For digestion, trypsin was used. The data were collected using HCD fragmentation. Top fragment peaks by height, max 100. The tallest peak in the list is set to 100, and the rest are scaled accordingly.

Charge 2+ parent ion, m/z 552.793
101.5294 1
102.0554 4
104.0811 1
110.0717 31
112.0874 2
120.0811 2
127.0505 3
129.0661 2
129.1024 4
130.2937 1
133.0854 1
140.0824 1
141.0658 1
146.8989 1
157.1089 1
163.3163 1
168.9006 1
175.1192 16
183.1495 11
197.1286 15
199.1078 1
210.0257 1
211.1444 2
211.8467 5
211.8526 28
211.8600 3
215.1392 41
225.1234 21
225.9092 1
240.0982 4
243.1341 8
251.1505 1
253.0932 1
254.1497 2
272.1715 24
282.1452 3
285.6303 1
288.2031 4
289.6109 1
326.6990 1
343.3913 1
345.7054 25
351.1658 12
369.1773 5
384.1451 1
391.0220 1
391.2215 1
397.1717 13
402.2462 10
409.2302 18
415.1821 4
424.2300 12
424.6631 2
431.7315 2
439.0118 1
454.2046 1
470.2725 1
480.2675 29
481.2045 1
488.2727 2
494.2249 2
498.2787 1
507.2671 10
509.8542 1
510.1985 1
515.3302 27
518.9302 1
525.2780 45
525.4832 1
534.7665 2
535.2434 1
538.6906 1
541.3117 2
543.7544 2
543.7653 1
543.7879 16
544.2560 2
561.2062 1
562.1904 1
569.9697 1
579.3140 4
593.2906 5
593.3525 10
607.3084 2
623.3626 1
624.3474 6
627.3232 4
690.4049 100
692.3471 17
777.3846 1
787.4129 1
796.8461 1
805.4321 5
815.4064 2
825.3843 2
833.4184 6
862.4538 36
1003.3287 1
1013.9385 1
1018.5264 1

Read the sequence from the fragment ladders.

Neutral mass 1103.571 Da (precursor m/z 552.793, 2+).

Reading from the C-terminal end, the y series starts at water plus a proton (19.018):
y1 175.1192: +156.1014 = R
y2 272.1715: +97.0523 = P
y3 409.2302: +137.0587 = H
y4 480.2675: +71.0373 = A
y5 593.3525: +113.0850 = L/I
y6 690.4049: +97.0524 = P
y7 805.4321: +115.0272 = D
y8 862.4538: +57.0217 = G
What is left from the last y ion to MH+: 242.12 = a mass that would fit E + L/I, or K + N

Take a proton (1.007) as the start and read the b series from the N-terminus:
b2 243.1341: +242.1268 = a mass that would fit E + L/I, or K + N
b4 415.1821: +172.0480 = a mass that would fit D + G
b(n) 833.4184: +418.2363 = a gap, left open
(MH+ - H2O) less the final b ion: 253.15 = a mass that would fit P + R

Together the steps give (242.1268 Da)GDPLAHPR, with each open stretch written as its mass. L is written for L/I.

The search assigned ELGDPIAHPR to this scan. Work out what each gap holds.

EL accounts for the 242.1268 gap (calc. 242.127).
Peptide mass: 1103.572 Da (calculated).

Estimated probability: 99%
Fragment matches:
| m/z | ion |
|---|---|
| 690.4049 | y6+ |
| 215.1392 | a2+ |
| 862.4538 | y8+ |
| 110.0717 | imm(H) |
| 480.2675 | y4+ |
| 345.7054 | y6++ |
| 272.1715 | y2+ |
| 225.1234 | b2-H2O+ |
| 409.2302 | y3+ |
| 543.7879 | precursor-H2O++ |
| 175.1192 | y1+ |
| 397.1717 | b4-H2O+ |
| 183.1495 | int PI-CO |
| 593.3525 | y5+ |
| 243.1341 | b2+ |
| 833.4184 | b8+ |
| 805.4321 | y7+ |
| 415.1821 | b4+ |
| 102.0554 | a1+ |
| 282.1452 | b3-H2O+ |
| 211.1444 | int PI |
| 488.2727 | y9++ |
| 607.3084 | b6-H2O+ |
| 494.2249 | b5-H2O+ |
| 815.4064 | b8-H2O+ |
| 431.7315 | y8++ |
| 112.0874 | imm(R-NH3) |
| 157.1089 | y1-H2O+ |
| 391.2215 | y3-H2O+ |